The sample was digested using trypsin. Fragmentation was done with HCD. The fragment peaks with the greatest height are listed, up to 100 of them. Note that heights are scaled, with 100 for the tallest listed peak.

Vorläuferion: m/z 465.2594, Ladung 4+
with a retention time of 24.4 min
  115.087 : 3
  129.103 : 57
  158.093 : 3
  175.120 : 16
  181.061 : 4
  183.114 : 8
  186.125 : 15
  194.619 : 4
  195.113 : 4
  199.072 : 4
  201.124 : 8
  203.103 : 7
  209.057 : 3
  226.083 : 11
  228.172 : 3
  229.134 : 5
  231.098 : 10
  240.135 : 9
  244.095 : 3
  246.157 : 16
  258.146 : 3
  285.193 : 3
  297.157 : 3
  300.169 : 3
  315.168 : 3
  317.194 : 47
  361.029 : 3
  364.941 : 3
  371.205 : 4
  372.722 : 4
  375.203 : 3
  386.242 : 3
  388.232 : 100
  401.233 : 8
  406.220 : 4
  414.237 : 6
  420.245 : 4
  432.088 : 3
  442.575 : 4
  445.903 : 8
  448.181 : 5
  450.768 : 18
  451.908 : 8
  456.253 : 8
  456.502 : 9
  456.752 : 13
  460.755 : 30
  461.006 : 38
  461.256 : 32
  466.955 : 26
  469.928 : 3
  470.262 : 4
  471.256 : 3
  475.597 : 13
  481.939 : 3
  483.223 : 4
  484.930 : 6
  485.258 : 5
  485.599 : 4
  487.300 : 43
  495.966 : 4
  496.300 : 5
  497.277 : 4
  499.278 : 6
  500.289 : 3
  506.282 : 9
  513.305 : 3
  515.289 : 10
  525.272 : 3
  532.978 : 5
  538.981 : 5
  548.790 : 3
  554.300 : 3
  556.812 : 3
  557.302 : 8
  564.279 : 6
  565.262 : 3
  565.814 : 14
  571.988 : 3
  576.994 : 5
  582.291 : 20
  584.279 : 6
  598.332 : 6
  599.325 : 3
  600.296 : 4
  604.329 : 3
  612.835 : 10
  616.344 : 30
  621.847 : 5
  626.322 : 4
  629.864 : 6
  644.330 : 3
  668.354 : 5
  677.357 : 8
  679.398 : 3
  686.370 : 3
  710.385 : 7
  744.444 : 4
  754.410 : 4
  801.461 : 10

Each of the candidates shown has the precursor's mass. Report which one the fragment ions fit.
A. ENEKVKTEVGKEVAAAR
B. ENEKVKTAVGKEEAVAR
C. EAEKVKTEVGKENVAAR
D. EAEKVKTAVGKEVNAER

The answer is A, ENEKVKTEVGKEVAAAR. Looking at matched b and y ions, we get 23 for A, 12 for B, 6 for C and 5 for D.

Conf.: confident, 99%
Annotation: [(175.120, "y1"), (246.157, "y2"), (317.194, "y3"), (388.232, "y4"), (194.619, "y4^2"), (487.300, "y5"), (616.344, "y6"), (744.444, "y7"), (372.722, "y7^2"), (801.461, "y8"), (401.233, "y8^2"), (450.768, "y9^2"), (515.289, "y10^2"), (565.814, "y11^2"), (629.864, "y12^2"), (420.245, "y12^3"), (679.398, "y13^2"), (495.966, "y14^3"), (538.981, "y15^3"), (576.994, "y16^3"), (244.095, "b2"), (600.296, "b5"), (621.847, "b11^2"), (158.093, "y1-NH3"), (229.134, "y2-NH3"), (300.169, "y3-NH3"), (371.205, "y4-NH3"), (598.332, "y6-H2O"), (506.282, "y10-H2O^2"), (556.812, "y11-H2O^2"), (557.302, "y11-NH3^2"), (226.083, "b2-H2O"), (483.223, "b4-H2O"), (582.291, "b5-H2O"), (710.385, "b6-H2O"), (406.220, "b7-H2O^2"), (548.790, "b10-H2O^2"), (612.835, "b11-H2O^2"), (677.357, "b12-H2O^2"), (460.755, "precursor-H2O^4"), (461.006, "precursor-NH3^4"), (186.125, "int GK"), (203.103, "int TE-CO"), (228.172, "int KV"), (231.098, "int TE"), (240.135, "int EK-H2O"), (258.146, "int EK"), (285.193, "int VGK"), (297.157, "int GKE-H2O"), (315.168, "int GKE"), (414.237, "int EVGK"), (471.256, "int NEKV"), (461.256, "precursor-NH3^4+i"), (496.300, "y14^3+i")]